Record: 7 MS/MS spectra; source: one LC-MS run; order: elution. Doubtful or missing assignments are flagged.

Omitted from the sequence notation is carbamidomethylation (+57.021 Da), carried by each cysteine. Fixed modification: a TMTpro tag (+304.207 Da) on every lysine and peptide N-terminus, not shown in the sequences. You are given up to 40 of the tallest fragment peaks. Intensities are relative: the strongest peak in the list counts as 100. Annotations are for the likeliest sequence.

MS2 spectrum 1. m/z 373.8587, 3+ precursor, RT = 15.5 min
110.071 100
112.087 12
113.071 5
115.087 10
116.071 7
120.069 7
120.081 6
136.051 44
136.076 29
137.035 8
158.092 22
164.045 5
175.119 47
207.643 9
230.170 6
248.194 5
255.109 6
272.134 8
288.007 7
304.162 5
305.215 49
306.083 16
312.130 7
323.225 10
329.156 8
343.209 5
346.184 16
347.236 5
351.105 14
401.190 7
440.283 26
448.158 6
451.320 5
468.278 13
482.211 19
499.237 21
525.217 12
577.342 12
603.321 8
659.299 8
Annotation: no assignments
Interpretation: unidentified

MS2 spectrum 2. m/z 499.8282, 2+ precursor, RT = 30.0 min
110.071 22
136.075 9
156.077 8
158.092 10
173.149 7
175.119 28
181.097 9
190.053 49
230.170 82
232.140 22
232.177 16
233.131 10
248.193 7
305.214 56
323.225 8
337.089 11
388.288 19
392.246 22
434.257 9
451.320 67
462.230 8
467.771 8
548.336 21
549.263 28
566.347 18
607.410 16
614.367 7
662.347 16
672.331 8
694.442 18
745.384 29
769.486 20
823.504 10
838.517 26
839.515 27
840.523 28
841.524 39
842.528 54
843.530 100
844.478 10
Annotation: no assignments
Interpretation: unidentified

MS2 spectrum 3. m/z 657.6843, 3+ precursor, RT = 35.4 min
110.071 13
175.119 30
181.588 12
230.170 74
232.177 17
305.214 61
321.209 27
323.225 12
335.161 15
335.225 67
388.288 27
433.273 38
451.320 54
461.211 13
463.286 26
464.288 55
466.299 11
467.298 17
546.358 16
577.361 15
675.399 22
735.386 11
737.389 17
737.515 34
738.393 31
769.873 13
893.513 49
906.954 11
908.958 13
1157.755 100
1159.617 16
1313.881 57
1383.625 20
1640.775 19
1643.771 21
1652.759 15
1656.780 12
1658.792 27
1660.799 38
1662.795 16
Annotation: 451.320 y1 +K; 893.513 y5; 433.273 b1 +Q; 546.358 b2 +L; 675.399 b3 +E; 305.214 intact tag
Interpretation: QLESNSDGNDRK
Confidence in the match: likely, 80%
Could also be: something else (long shot, 20%)

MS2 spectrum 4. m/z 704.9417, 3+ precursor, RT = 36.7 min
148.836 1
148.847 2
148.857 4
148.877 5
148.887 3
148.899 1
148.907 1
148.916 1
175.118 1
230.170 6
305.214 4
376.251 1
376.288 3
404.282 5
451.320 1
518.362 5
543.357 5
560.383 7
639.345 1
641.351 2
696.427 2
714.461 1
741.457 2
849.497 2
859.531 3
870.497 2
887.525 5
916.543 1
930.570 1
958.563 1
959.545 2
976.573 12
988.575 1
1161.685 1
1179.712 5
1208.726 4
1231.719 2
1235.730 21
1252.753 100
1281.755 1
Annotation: no assignments
Interpretation: no confident match

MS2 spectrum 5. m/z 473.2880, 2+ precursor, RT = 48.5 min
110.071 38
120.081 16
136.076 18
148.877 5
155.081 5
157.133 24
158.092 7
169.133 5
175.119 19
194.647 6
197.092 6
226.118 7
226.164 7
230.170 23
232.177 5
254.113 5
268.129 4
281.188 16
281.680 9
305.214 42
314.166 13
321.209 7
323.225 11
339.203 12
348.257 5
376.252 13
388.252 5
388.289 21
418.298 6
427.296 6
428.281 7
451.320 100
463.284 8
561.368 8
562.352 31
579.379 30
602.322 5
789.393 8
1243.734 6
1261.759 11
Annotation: no assignments
Interpretation: no confident match

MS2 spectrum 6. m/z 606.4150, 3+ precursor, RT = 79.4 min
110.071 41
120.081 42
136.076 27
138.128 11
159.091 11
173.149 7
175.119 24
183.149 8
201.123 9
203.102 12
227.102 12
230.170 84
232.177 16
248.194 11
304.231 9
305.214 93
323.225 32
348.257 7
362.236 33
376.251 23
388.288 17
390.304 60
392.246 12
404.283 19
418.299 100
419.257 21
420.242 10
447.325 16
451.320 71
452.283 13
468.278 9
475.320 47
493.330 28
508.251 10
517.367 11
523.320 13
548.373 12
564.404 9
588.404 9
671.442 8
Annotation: no assignments
Interpretation: unknown

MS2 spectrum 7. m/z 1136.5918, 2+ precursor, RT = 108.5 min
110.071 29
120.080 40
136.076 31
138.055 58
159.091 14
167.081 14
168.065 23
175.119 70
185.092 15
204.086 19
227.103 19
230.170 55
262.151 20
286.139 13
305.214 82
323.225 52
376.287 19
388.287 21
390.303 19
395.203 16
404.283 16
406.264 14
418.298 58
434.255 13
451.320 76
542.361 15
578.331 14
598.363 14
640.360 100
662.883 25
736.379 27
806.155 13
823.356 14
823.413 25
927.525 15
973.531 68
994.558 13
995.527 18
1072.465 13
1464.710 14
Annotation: no assignments
Interpretation: unassigned

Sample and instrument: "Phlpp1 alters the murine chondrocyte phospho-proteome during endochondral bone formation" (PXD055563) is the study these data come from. The sample was taken from Mus musculus. The sample: material: chondrocytes; extract: total protein (unenriched); fraction: 08. Proteins were digested with trypsin. The instrument in this experiment was Orbitrap Fusion Lumos.